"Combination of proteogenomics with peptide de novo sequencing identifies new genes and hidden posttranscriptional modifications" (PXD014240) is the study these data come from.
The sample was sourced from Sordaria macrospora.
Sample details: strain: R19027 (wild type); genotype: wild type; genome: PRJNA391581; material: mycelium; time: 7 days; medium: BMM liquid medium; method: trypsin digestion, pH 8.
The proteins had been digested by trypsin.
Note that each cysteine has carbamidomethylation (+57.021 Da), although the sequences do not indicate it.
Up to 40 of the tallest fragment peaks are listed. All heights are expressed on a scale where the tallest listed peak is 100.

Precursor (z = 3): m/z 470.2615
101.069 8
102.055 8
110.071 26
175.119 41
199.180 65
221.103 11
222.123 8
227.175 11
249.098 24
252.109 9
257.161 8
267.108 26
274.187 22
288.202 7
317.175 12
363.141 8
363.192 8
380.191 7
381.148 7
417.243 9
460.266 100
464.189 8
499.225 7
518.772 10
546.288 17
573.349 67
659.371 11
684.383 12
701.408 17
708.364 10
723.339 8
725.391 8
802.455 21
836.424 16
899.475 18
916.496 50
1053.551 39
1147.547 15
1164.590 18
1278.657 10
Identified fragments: {"y1 +R": 175.119, "y2 +V": 274.187, "y3 +W": 460.266, "y4 +I": 573.349, "y5 +Q": 701.408, "y6 +T": 802.455, "y7 +N": 916.496, "y8 +H": 1053.551, "b2 +LI": 227.175, "b6": 708.364, "b7 +Q": 836.424, "y2-NH3": 257.161, "y3-NH3++": 222.123, "y5-NH3": 684.383, "y7-NH3": 899.475, "y8-NH3++": 518.772, "y9-H2O": 1164.590, "y10-NH3": 1278.657, "a2": 199.180, "int EH-H2O": 249.098, "int HN": 252.109, "int EH": 267.108, "int EHN-H2O": 363.141, "int IEH": 380.191, "int EHN": 381.148, "immonium E": 102.055, "immonium H": 110.071}
Top hit: LIEHNTQIWVR
Confidence: very high, 99%
Chemical formula: C64H101N19O17
Calculated monoisotopic mass: 1407.7623 Da
Bonds covered: 9 of 10
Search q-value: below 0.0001
Source protein: ATP citrate synthase (acl2, A0A8S8ZNP2)
Position in protein: 421-431
Organism: Sordaria macrospora
Cleavage: one end was not made by the enzyme